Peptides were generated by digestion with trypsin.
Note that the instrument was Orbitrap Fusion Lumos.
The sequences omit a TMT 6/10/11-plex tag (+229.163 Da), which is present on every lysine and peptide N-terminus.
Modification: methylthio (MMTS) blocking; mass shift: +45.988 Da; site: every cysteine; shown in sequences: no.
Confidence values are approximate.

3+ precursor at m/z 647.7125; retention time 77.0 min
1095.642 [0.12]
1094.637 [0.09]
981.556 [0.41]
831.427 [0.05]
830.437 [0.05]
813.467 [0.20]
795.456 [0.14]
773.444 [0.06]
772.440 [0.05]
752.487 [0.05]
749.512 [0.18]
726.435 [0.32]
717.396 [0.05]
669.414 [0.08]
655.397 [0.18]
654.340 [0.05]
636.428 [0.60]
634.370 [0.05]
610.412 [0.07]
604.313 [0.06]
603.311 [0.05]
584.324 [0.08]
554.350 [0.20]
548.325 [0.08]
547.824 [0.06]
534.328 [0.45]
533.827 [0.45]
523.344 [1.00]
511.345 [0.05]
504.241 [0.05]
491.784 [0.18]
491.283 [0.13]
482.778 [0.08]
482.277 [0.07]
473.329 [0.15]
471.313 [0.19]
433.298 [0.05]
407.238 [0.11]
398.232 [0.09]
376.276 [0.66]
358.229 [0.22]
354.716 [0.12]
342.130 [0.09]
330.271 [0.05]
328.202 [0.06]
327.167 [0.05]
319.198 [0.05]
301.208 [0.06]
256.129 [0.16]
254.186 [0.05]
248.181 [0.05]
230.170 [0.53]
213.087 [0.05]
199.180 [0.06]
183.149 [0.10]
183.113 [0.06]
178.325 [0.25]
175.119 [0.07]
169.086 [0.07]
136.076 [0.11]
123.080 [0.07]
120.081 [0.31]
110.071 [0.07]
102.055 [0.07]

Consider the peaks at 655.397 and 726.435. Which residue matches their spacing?
The residue mass of alanine (A) is 71.037, which matches the gap of 71.038.

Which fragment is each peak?
376.276 = y1 +K; 523.344 = y2 +F; 636.428 = y3 +I; 749.512 = y4 +L; 358.229 = b1 +Q; 554.350 = b3 +PV; 655.397 = b4 +T; 726.435 = b5 +A; 813.467 = b6 +S; 795.456 = b6-H2O; 981.556 = b8-H3PO4; 1094.637 = b9-H3PO4; 120.081 = imm(F); 230.170 = whole tag; 1095.642 = b9-H3PO4 isotope

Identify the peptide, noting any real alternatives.
#1 QPVTASVS(ph)LLIFK, probability 0.95

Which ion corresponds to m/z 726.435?
What appears at m/z 726.435 is b5, namely the first 5 residues (QPVTA), charge 1+.

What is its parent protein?
Enoyl-[acyl-carrier-protein] reductase, mitochondrial (Mecr, Q9DCS3), residues 291 to 303.

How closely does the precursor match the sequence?
The theoretical value, m/z 647.7124, yields a relative error of +0.2 ppm.